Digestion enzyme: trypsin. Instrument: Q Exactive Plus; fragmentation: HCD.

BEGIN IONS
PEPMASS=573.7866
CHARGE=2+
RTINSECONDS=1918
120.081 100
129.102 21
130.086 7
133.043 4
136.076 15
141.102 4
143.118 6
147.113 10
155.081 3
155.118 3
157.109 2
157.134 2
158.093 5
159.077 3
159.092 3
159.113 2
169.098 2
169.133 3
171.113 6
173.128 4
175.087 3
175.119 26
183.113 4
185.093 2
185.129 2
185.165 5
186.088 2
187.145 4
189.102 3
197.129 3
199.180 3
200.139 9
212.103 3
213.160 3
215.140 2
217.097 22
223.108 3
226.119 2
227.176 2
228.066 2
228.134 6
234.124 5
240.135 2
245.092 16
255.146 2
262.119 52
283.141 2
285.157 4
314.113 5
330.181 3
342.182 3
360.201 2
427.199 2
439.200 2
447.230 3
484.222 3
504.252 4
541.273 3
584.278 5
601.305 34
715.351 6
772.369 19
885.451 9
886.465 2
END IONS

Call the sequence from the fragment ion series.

A precursor at m/z 573.7866 with charge 2+ means a neutral mass of 1145.559 Da.

Series: y; read from: C-terminus; start: water plus a proton (19.018):
y1 175.119: +156.101 = R
y3 360.201: +185.082 = possibly A + N, or G + Q
y4 447.230: +87.029 = S
y5 504.252: +57.022 = G
y6 601.305: +97.053 = P
y7 715.351: +114.046 = N
y8 772.369: +57.018 = G
y9 885.451: +113.082 = L/I
From the final y ion to the full peptide (MH+): 261.11 = possibly F + N

Result: {261.11}LGNPGS{185.082}R, incomplete where a mass is shown. Leu and Ile weigh the same, so both are written L.

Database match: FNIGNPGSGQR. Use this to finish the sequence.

FN accounts for the 261.11 gap (calc. 261.111).
GQ accounts for the 185.082 gap (calc. 185.080).
Calculated mass 1145.558 Da; observed 1145.559 Da.

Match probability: 0.99
Fragment matches: Imm-F 120.081 | int(IG-28) 143.118 | int(PG) 155.081 | y1-18 157.109 | y1-17 158.093 | int(IG) 171.113 | y1 175.119 | int(GQ) 186.088 | int(NI-28) 200.139 | int(NP) 212.103 | int(NI) 228.134 | a2 234.124 | b2-17 245.092 | b2 262.119 | int(NIG) 285.157 | y3 360.201 | y4 447.230 | y5 504.252 | y6-17 584.278 | y6 601.305 | y7 715.351 | y8 772.369 | y9 885.451